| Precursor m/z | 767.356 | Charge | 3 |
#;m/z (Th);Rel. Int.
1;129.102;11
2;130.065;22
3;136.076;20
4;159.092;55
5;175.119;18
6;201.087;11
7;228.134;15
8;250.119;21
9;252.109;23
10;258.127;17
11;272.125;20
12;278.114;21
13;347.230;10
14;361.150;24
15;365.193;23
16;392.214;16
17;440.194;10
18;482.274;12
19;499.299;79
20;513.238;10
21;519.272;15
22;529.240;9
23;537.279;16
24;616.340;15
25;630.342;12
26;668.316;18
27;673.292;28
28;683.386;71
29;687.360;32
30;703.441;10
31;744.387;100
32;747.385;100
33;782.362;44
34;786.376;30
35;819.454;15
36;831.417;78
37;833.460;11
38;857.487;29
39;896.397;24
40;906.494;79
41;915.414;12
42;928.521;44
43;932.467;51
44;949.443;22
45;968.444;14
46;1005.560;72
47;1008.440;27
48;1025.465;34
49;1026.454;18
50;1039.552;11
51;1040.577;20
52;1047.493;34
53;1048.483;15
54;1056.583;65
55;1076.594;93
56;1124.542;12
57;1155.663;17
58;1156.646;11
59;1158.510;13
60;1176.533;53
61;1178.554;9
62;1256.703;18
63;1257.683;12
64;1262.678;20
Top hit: NHLTAMNWGVEDTSGGMPLNR - very strong, 99%
Modified residues: none | Chemical formula: C96H150N30O32S2 | Share of listed intensity explained: 41% | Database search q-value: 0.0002 | Protein match: Galectin (LOC113507075, A0A7E5WXZ8) | Species: Trichoplusia ni | Observed mass: 2299.046 Da | Stretches of unproven order: N1-H2, T4-A5, P18-N20
Fragment ions: y1 = 175.119, y4 = 499.299, y5 = 630.342, y6 = 687.360, y7 = 744.387, y8 = 831.417, y9 = 932.467, y10 = 1047.493, y11 = 1176.533, b2 = 252.109, b3 = 365.193, b5 = 537.279, b6 = 668.316, b7 = 782.362, b8 = 968.444, b9 = 1025.465, b9++ = 513.238, b10 = 1124.542, y4-NH3 = 482.274, b5-H2O = 519.272, b9-NH3 = 1008.440, internal LN = 228.134, imm W = 159.092

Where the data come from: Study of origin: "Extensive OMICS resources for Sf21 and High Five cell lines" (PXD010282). The study's record names Spodoptera frugiperda and Trichoplusia ni. Enzyme: trypsin. Note that fragments of known charge are reported as if singly charged.